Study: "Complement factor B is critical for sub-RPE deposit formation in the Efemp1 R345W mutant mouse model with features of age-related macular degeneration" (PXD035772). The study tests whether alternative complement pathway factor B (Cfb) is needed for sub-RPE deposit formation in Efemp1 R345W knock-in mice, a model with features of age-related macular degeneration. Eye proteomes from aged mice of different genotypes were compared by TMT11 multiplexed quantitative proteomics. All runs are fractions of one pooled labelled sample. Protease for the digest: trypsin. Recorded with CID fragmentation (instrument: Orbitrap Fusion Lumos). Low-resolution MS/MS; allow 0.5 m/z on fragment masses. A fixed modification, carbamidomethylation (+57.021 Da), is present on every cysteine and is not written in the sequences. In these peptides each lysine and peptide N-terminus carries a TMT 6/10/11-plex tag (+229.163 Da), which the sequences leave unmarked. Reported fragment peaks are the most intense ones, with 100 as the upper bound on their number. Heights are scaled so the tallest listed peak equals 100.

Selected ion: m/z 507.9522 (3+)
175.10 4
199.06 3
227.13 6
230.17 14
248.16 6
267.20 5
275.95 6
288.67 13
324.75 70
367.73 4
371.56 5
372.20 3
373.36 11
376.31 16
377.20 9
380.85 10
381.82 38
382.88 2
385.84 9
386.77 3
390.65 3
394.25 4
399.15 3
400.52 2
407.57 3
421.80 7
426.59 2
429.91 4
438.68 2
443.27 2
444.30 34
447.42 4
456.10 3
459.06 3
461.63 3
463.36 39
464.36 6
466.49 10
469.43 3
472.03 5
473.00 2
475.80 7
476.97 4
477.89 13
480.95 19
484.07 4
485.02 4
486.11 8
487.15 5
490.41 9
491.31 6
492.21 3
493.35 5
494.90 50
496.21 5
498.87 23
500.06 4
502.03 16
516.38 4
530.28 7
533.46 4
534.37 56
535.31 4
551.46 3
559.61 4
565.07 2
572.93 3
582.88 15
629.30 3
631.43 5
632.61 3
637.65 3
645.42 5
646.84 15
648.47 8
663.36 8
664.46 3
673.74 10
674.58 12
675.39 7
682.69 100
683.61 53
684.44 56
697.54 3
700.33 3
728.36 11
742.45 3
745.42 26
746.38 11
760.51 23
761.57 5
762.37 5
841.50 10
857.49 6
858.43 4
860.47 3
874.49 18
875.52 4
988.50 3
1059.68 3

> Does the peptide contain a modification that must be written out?
No modifications to list.

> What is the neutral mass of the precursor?
1520.835 Da = 3 × (m/z − 1.00728).

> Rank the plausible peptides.
FRDNPEASK
Assignment confidence: 99%

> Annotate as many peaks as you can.
  324.75 b3^2
  376.31 y1
  380.85 y5^2
  381.82 b4^2
  463.36 y2
  464.36 y2+i
  494.90 b6^2
  502.03 parent-H2O^3
  530.28 b7^2
  533.46 b2
  534.37 y3
  535.31 y3+i
  648.47 b3
  663.36 y4
  664.46 y4+i
  745.42 b4-NH3
  746.38 b4-NH3+i
  760.51 y5
  761.57 y5+i
  841.50 b5-H2O
  874.49 y6
  875.52 y6+i
  988.50 b6

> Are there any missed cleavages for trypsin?
Count: 1. Location: after R2.

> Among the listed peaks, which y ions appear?
y1, y2, y3, y4, y5 and y6.